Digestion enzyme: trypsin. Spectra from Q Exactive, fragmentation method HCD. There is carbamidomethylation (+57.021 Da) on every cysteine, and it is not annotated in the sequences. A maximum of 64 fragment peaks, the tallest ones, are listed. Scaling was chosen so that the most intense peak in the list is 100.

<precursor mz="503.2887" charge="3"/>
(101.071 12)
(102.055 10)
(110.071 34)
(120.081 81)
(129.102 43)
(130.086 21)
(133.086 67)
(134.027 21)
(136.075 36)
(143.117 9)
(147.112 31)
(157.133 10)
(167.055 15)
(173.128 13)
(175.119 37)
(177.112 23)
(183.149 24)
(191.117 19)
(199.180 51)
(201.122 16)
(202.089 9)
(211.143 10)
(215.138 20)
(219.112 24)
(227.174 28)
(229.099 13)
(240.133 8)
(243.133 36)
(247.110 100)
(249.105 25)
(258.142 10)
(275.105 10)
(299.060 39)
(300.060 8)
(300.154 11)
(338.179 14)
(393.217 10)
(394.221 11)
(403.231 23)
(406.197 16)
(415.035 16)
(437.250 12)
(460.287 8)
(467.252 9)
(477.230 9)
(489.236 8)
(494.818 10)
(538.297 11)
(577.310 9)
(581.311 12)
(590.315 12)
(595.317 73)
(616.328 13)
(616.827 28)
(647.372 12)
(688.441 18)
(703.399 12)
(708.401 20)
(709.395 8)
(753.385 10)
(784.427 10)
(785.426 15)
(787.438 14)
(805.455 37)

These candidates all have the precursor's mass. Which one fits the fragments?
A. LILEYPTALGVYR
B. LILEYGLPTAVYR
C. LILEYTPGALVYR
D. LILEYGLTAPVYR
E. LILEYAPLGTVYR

Answer E: LILEYAPLGTVYR.

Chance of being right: 99%
Labelled peaks: y1 = 175.119; y2 = 338.179; y3 = 437.250; y4 = 538.297; y5 = 595.317; y6 = 708.401; y7 = 805.455; y7++ = 403.231; b2 = 227.174; b6 = 703.399; y5-H2O = 577.310; y7-H2O = 787.438; y7-H2O++ = 394.221; a2 = 199.180; int. GTV-H2O = 240.133; int. GTV = 258.142; int. LEY = 406.197; int. LEYA = 477.230; immonium E = 102.055; immonium Y = 136.075